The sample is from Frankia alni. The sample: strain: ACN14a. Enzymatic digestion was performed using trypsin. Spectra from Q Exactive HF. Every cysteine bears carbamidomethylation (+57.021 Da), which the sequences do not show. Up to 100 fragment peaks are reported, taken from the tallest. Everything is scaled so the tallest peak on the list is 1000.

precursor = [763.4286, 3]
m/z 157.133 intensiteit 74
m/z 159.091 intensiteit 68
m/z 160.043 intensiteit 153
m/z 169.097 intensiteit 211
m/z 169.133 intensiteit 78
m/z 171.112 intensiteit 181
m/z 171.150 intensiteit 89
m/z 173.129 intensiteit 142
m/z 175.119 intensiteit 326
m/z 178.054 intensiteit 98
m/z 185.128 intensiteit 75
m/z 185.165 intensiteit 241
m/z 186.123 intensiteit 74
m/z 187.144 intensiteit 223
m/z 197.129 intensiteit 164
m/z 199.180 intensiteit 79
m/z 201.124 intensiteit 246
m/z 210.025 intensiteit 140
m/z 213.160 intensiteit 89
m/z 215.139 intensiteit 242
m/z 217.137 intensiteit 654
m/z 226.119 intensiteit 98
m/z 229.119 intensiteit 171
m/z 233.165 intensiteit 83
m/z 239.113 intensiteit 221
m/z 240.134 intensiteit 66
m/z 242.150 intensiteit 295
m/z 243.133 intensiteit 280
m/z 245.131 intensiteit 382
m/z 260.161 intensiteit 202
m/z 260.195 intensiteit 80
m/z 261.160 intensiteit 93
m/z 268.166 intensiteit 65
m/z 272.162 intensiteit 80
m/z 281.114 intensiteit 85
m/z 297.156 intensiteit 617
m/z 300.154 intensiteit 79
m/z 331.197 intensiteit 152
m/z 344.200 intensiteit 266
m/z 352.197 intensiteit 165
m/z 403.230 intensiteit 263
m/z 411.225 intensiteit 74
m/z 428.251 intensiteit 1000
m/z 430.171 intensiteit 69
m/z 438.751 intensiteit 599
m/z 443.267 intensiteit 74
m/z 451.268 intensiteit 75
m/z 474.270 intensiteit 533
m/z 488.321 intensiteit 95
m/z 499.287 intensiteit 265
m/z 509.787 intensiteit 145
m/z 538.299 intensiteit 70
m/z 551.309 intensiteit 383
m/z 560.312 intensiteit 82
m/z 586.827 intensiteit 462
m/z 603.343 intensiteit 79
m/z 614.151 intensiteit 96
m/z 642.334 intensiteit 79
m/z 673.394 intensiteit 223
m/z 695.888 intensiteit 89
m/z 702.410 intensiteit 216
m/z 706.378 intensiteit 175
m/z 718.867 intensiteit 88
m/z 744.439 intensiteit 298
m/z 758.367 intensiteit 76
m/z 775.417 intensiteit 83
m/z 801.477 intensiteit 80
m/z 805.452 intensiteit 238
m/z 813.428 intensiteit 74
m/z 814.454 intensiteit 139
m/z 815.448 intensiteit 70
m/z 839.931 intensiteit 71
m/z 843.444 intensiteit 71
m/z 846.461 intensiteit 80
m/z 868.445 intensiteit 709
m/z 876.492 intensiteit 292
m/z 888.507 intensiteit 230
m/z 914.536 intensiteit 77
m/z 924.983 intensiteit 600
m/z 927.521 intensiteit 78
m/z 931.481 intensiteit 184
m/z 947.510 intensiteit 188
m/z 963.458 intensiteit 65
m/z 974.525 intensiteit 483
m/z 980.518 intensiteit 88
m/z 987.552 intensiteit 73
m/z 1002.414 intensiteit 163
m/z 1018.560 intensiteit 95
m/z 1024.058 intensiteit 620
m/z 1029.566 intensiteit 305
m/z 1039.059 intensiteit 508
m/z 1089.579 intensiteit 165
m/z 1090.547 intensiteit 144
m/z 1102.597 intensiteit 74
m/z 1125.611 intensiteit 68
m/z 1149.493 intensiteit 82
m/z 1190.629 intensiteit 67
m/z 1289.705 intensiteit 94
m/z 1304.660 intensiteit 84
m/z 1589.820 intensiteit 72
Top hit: THLVSPAVAAATAVTGQLTAPAQL
Probability: 99%
PTMs: none
Calculated monoisotopic mass: 2287.2536 Da
Precursor mass error: +4.5 ppm
Matched intensity: 37%
Bonds covered: 17 of 23
Taxon: Frankia alni
Precursor neutral mass: 2287.264 Da
Fragment ions: 239.113 b2, 240.134 int. APA, 242.150 y2-H2O, 243.133 y2-NH3, 260.161 y2, 268.166 int. PAV, 297.156 int. PAQ, 331.197 y3, 352.197 b3, 403.230 b8^2, 411.225 y4-NH3, 428.251 y4, 438.751 b9^2, 451.268 b4, 474.270 b10^2, 499.287 y5, 509.787 b11^2, 538.299 b5, 551.309 b12-H2O^2, 560.312 b12^2, 586.827 b13-H2O^2, 695.888 b15^2, 706.378 b7, 805.452 b8, 876.492 b9, 1018.560 b11, 1190.629 b13, 1289.705 b14
Probably mixed in: LTGMSFRVPTVDVSVVDLTVR (3+, m/z 764.42): 175.119 y1, 215.139 b2, 272.162 b3, 488.321 y4, 603.343 y5, 702.410 y6, 801.477 y7, 1304.660 b12